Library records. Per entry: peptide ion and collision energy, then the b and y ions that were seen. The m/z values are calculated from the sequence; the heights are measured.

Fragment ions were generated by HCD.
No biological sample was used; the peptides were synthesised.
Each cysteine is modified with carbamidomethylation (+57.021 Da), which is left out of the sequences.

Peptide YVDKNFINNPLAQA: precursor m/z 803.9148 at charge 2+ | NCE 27
```
218.114 ... 77% <y2>
263.139 ... 16% <b2>
289.151 ... 50% <y3>
378.166 ... 6% <b3>
497.753 ... 6% <b8++>
499.287 ... 100% <y5>
506.261 ... 7% <b4>
554.775 ... 73% <b9++>
603.301 ... 56% <b10++>
613.330 ... 18% <y6>
620.304 ... 18% <b5>
659.843 ... 21% <b11++>
695.362 ... 20% <b12++>
727.373 ... 9% <y7>
759.391 ... 14% <b13++>
767.372 ... 27% <b6>
880.456 ... 49% <b7>
994.499 ... 35% <b8>
1108.542 ... 94% <b9>
1318.679 ... 32% <b11>
1344.691 ... 17% <y12>
1389.716 ... 55% <b12>
```

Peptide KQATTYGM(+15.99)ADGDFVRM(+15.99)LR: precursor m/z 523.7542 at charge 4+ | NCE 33
```
175.119 ... 35% <y1>
257.161 ... 4% <b2>
288.203 ... 17% <y2>
296.173 ... 1% <y4++>
328.198 ... 5% <b3>
347.182 ... 2% <b6++>
375.693 ... 5% <b7++>
399.201 ... 2% <y10+++>
419.242 ... 26% <y6++>
429.246 ... 6% <b4>
435.238 ... 2% <y3>
448.213 ... 3% <y11+++>
449.210 ... 2% <b8++>
476.755 ... 3% <y7++>
505.266 ... 58% <y8++>
521.575 ... 2% <y13+++>
530.293 ... 40% <b5>
562.779 ... 48% <y9++>
598.298 ... 100% <y10++>
671.816 ... 14% <y11++>
693.357 ... 8% <b6>
700.326 ... 34% <y12++>
750.378 ... 30% <b7>
```

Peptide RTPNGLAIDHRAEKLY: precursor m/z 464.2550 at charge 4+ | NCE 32
```
182.081 ... 68% <y1>
235.130 ... 9% <b4++>
258.156 ... 24% <b2>
263.640 ... 12% <b5++>
295.165 ... 11% <y2>
306.171 ... 3% <y7+++>
312.174 ... 1% <y5++>
320.182 ... 1% <b6++>
355.209 ... 1% <b3>
382.208 ... 5% <y9+++>
390.224 ... 1% <y6++>
405.888 ... 9% <y10+++>
423.260 ... 4% <y3>
458.754 ... 42% <y7++>
469.252 ... 10% <b4>
516.267 ... 21% <y8++>
526.273 ... 100% <b5>
552.303 ... 4% <y4>
572.809 ... 27% <y9++>
608.328 ... 63% <y10++>
623.340 ... 7% <y5>
639.357 ... 13% <b6>
664.870 ... 4% <y11++>
693.380 ... 10% <y12++>
710.394 ... 6% <b7>
779.441 ... 3% <y6>
916.500 ... 3% <y7>
1031.527 ... 4% <y8>
```

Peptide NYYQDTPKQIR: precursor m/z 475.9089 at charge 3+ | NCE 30
```
175.119 ... 9% <y1>
272.682 ... 1% <y4++>
278.114 ... 8% <b2>
288.203 ... 6% <y2>
321.208 ... 17% <y5++>
371.732 ... 18% <y6++>
416.262 ... 12% <y3>
429.246 ... 14% <y7++>
493.275 ... 53% <y8++>
544.357 ... 5% <y4>
574.807 ... 100% <y9++>
641.409 ... 38% <y5>
656.338 ... 15% <y10++>
742.457 ... 18% <y6>
857.484 ... 31% <y7>
985.543 ... 6% <y8>
```

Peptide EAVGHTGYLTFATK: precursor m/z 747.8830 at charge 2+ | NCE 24
```
147.113 ... 21% <y1>
201.087 ... 27% <b2>
248.160 ... 39% <y2>
300.155 ... 7% <b3>
319.198 ... 26% <y3>
357.177 ... 5% <b4>
466.266 ... 13% <y4>
494.236 ... 45% <b5>
515.254 ... 3% <b10++>
567.314 ... 18% <y5>
569.798 ... 54% <y10++>
588.788 ... 5% <b11++>
595.283 ... 33% <b6>
598.309 ... 98% <y11++>
624.306 ... 9% <b12++>
647.843 ... 100% <y12++>
652.305 ... 6% <b7>
674.830 ... 6% <b13++>
680.398 ... 15% <y6>
683.362 ... 27% <y13++>
815.368 ... 8% <b8>
843.461 ... 10% <y7>
900.483 ... 56% <y8>
928.452 ... 13% <b9>
1001.530 ... 74% <y9>
1029.500 ... 11% <b10>
1138.589 ... 22% <y10>
1176.568 ... 10% <b11>
1195.611 ... 39% <y11>
1247.605 ... 23% <b12>
1294.679 ... 5% <y12>
1348.653 ... 9% <b13>
```

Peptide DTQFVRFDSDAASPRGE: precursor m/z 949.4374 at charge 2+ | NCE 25
```
148.060 ... 2% <y1>
345.140 ... 5% <b3>
458.236 ... 6% <y4>
492.209 ... 3% <b4>
545.268 ... 6% <y5>
616.305 ... 4% <y6>
687.342 ... 69% <y7>
747.378 ... 3% <b6>
847.400 ... 14% <b15++>
875.911 ... 5% <b16++>
889.401 ... 41% <y9>
891.924 ... 100% <y16++>
894.447 ... 3% <b7>
1004.428 ... 4% <y10>
1009.474 ... 35% <b8>
1096.506 ... 5% <b9>
1151.496 ... 4% <y11>
1211.533 ... 39% <b10>
1440.639 ... 7% <b13>
```

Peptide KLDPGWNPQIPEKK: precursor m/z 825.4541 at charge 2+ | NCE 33
```
147.113 ... 17% <y1>
242.186 ... 7% <b2>
275.208 ... 42% <y2>
357.213 ... 77% <b3>
404.250 ... 4% <y3>
501.303 ... 100% <y4>
511.287 ... 3% <b5>
598.825 ... 2% <y10++>
614.387 ... 8% <y5>
647.351 ... 36% <y11++>
697.367 ... 13% <b6>
704.865 ... 5% <y12++>
761.407 ... 9% <y13++>
811.410 ... 16% <b7>
839.499 ... 38% <y7>
953.541 ... 18% <y8>
1036.521 ... 11% <b9>
1139.621 ... 6% <y9>
1149.605 ... 38% <b10>
1196.642 ... 7% <y10>
1293.695 ... 69% <y11>
1375.700 ... 8% <b12>
1408.722 ... 8% <y12>
```